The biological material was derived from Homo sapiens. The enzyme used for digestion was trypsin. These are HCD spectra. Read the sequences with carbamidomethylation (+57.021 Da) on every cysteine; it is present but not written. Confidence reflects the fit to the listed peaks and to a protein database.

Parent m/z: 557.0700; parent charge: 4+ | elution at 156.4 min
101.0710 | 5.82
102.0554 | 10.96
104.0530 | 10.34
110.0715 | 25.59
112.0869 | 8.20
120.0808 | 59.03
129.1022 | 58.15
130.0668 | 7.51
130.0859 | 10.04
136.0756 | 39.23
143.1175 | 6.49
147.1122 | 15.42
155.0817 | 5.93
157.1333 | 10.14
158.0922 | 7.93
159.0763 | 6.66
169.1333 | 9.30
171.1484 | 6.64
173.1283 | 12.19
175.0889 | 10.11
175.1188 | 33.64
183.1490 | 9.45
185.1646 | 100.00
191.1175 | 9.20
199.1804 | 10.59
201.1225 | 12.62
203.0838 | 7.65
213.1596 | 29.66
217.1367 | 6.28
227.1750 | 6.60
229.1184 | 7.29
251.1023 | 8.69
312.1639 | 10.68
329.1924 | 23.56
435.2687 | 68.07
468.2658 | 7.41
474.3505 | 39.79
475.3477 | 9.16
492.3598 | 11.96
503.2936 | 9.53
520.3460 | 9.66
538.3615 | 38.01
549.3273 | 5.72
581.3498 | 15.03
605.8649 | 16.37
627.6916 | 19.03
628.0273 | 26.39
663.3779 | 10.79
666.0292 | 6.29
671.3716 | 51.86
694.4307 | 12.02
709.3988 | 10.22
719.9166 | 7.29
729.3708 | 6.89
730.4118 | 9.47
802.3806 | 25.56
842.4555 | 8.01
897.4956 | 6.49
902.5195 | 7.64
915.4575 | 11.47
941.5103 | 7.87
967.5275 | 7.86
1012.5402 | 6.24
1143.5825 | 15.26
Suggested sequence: VIMATNRIDILDSALLRPGR as its M+1 isotope (fairly confident, 85%)
Mods: none; Chemical formula: C96H170N30O28S; Calculated monoisotopic mass: 2223.2522 Da; Cleavages seen: 9 of 19; Protein: 26S proteasome regulatory subunit 8 (PSMC5, P62195); Protein positions: 291-310; Neutral mass: 2224.251 Da (M+1 peak); Stretches of unproven order: V1-I2, A4-R7, L11-D12, S13-R17, P18-G19
Ions assigned:
ion	m/z
immonium M	104.0530
immonium R-17	112.0869
int PG	155.0817
y1-17	158.0922
int SA	159.0763
int MA-28	175.0889
y1	175.1188
a2	185.1646
int IL-28	199.1804
int ID-28	201.1225
int MA	203.0838
b2	213.1596
int IL	227.1750
int ID	229.1184
y3-17	312.1639
y3	329.1924
y8^2+	435.2687
y4-17	468.2658
y10^2+	549.3273
y5-17	581.3498
y11^2+	605.8649
y17^3+	627.6916
y17^3+ M+1	628.0273
y12^2+	663.3779
y18^3+	671.3716
y6-17	694.4307
y13^2+	719.9166
y9-17	967.5275